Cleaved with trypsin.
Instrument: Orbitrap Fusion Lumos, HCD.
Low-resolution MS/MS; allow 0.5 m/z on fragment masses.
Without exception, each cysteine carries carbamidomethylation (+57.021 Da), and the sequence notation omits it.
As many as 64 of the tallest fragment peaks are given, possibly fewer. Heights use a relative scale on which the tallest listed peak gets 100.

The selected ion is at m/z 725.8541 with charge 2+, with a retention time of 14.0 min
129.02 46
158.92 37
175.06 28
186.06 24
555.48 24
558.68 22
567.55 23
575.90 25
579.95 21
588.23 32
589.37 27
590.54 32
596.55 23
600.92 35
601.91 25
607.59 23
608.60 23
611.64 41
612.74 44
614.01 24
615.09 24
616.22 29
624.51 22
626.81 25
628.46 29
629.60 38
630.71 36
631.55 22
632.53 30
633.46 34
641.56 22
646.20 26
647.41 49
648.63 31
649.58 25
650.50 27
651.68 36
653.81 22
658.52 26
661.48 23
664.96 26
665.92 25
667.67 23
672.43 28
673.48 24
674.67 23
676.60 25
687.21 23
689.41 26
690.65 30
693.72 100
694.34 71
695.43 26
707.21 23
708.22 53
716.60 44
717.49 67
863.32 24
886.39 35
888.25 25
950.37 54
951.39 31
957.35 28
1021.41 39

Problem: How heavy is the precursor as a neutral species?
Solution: A neutral mass of 1449.694 Da follows from (m/z − 1.00728) × 2.

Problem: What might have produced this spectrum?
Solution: GKDEASANDM(+15.99)LKR, near certain

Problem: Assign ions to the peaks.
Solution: 175.06 = y1+, 186.06 = b2+, 575.90 = y10++, 588.23 = b6+, 633.46 = y11++, 716.60 = p-H2O++, 863.32 = y7+, 888.25 = b9+, 950.37 = y8+, 951.39 = y8+ isotope, 1021.41 = y9+

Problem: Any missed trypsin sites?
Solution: It contains 2, located after K2 and K12.

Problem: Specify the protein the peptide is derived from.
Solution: Spectrin beta chain (A0A913X4F3), residues 1666 to 1678; number of other genes with the same peptide: 1.

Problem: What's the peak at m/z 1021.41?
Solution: The peak at m/z 1021.41 belongs to y9+, i.e. the last 9 residues (ASANDMLKR), charge 1+.

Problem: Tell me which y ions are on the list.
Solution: y1, y7, y8, y9, y10 and y11.